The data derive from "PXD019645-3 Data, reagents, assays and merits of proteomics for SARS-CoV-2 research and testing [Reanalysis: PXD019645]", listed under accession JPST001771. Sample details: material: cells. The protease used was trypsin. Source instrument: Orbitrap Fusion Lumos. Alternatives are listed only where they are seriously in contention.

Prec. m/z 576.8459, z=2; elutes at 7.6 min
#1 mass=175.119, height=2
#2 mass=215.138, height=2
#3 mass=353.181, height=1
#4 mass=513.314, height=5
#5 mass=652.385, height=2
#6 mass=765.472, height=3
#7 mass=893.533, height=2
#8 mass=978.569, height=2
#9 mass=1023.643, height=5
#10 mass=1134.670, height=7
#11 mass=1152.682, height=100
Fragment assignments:
y1 175.119
a2 215.138
b3-H2O 353.181
y5 513.314
y6-NH3 652.385
y7-NH3 765.472
y8-NH3 893.533
b9 978.569
y9 1023.643
precursor 1152.682
Assignment: ELQLRPLAGR
Conf.: 90%
Modifications: none
Precursor error: -0.2 ppm
Cleavages seen: 3 of 9
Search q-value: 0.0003
Observed mass: 1151.677 Da